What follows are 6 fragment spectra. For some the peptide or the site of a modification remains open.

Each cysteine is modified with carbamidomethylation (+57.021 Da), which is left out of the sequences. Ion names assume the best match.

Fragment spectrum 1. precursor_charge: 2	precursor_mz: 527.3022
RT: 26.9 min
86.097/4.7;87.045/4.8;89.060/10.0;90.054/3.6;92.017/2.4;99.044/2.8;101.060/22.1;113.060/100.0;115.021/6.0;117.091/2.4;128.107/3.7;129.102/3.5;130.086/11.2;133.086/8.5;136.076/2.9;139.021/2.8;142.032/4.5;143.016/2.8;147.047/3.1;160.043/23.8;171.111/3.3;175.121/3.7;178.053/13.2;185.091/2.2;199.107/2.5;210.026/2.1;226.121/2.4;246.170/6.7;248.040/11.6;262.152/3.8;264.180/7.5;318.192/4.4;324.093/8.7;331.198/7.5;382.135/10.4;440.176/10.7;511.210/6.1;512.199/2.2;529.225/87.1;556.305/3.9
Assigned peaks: 86.097 (immonium L/I); 129.102 (y_1-H2O); 130.086 (y_1-NH3); 171.111 (a_2); 199.107 (b_2); 331.198 (y_3); 556.305 (y_5)
Proposed sequence: TPSVLPQPSK 0.90
Mods: none; Intensity explained: 9%; Taxon: Mus musculus

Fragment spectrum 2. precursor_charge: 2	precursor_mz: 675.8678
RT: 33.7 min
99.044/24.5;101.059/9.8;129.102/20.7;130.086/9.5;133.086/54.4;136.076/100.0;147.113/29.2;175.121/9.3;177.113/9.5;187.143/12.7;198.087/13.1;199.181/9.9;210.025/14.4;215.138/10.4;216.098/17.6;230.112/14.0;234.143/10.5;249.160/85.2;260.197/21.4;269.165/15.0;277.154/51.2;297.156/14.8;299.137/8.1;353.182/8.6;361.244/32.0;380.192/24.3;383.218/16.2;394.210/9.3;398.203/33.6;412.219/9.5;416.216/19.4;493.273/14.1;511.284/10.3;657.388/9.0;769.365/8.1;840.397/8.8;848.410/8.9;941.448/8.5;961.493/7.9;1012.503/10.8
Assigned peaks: 129.102 (y_1-H2O); 130.086 (y_1-NH3); 136.076 (immonium Y); 147.113 (y_1); 234.143 (y_2); 249.160 (a_2); 277.154 (b_2); 416.216 (y_4-H2O); 848.410 (y_8); 961.493 (y_9)
Proposed sequence: YLILNATQAESK 0.90
Mods: none; Intensity explained: 43%; Taxon: Mus musculus

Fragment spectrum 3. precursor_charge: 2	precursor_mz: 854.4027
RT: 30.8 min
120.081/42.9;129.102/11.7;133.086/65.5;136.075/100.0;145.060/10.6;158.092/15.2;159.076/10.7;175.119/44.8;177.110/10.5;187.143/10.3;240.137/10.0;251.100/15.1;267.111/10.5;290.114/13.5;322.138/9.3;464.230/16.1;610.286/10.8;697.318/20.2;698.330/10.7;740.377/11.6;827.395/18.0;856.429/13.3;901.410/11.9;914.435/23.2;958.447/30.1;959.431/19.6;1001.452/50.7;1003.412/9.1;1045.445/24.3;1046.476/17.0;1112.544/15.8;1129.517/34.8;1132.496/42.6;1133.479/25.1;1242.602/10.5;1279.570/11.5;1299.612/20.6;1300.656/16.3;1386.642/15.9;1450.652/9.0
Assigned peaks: 136.075 (immonium Y); 158.092 (y_1-NH3); 159.076 (b_2); 175.119 (y_1); 251.100 (int YS); 290.114 (int MSA); 322.138 (b_3); 464.230 (y_4); 740.377 (y_6); 827.395 (y_7); 914.435 (y_8); 1001.452 (y_9); 1129.517 (y_10); 1242.602 (y_11); 1299.612 (y_12); 1386.642 (y_13)
Proposed sequence: SAYSGLQSSSYLMSAR 0.99
Mods: none; Intensity explained: 47%; Taxon: Mus musculus
Likely also present: GSLGGGFSSGGFSGGSFSR/2 at m/z 854.39, with 145.060 (b_2); 610.286 (y_6); 697.318 (y_7); 901.410 (y_9); 1132.496 (y_12)

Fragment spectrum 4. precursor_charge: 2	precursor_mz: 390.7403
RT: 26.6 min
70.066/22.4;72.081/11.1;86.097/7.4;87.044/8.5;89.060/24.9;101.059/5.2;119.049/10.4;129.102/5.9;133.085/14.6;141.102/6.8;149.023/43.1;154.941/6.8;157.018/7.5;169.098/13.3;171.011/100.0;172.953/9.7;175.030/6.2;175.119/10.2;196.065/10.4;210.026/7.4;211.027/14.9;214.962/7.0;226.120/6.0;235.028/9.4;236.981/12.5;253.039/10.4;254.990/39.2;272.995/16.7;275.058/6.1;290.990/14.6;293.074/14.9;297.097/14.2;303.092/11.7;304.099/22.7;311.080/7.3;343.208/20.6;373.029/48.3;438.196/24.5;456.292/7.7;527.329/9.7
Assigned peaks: 70.066 (immonium P); 72.081 (immonium V); 86.097 (immonium L/I); 129.102 (a_2); 175.119 (y_1); 343.208 (y_3); 456.292 (y_4); 527.329 (y_5)
Proposed sequence: VGPALPAR 0.90
Mods: none; Intensity explained: 15%; Taxon: Mus musculus

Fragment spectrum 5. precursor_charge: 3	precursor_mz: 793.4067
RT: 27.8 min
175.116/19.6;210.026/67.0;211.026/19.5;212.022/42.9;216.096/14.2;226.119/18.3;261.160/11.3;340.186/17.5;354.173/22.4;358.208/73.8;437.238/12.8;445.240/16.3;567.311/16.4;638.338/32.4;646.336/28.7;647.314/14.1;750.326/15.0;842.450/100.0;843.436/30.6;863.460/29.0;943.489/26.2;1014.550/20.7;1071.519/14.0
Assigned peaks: 175.116 (y_1); 216.096 (int QS); 226.119 (int PQ); 354.173 (int PQQ); 567.311 (b_6); 638.338 (b_7); 646.336 (y_6); 842.450 (y_8); 863.460 (b_9); 943.489 (y_9); 1014.550 (y_10)
Proposed sequence: LPSPTAAPQQSASQATPVTQGQGR 0.90
Mods: none; Intensity explained: 49%; Taxon: Mus musculus

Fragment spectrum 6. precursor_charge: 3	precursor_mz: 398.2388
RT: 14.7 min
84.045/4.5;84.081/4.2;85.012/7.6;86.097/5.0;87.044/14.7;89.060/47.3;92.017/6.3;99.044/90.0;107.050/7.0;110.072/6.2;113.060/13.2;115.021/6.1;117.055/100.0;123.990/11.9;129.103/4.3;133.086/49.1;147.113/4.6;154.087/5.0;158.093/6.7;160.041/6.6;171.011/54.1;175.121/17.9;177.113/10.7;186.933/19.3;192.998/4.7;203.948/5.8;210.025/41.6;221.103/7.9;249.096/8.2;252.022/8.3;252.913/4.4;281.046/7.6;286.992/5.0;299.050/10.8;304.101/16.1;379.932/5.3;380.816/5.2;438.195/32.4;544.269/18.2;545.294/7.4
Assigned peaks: none made
Proposed sequence: unassigned

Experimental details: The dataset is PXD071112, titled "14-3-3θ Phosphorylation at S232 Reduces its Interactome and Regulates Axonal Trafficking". The sample was obtained from Mus musculus. Protease used: trypsin. Data were collected with HCD fragmentation on LTQ Orbitrap Velos.